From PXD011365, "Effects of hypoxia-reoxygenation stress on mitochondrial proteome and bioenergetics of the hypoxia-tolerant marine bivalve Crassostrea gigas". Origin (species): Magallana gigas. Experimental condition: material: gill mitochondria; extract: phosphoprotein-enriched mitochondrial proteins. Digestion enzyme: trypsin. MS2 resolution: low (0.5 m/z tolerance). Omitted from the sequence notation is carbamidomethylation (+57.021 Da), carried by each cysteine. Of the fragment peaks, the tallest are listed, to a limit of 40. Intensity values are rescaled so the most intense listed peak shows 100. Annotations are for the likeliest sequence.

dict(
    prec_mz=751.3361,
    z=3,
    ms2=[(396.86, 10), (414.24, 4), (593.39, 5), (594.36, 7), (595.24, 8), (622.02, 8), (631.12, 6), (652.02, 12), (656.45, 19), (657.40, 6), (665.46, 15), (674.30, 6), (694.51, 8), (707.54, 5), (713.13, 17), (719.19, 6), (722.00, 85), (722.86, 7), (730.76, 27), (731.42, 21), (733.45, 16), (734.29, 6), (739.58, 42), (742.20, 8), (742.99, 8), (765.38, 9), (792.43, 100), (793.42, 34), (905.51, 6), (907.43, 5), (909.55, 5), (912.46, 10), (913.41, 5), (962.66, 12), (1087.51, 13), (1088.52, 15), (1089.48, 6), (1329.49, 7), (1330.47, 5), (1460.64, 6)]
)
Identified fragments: y6 792.43, y6(2+) 396.86, y7 +L 905.51, b11(2+) 631.12, b12(2+) +S 674.30, b13 +L 1460.64, b13(2+) 730.76, y17-18(2+) 962.66, b11-18(2+) 622.02, b12-18 1329.49, b12-18(2+) 665.46, b13-18(2+) 722.00, b16-18(2+) 909.55, y6 13C 793.42
Peptide call: FYSSNSDTEQTSLPDYIER (possible)
Observed mass: 2250.986 Da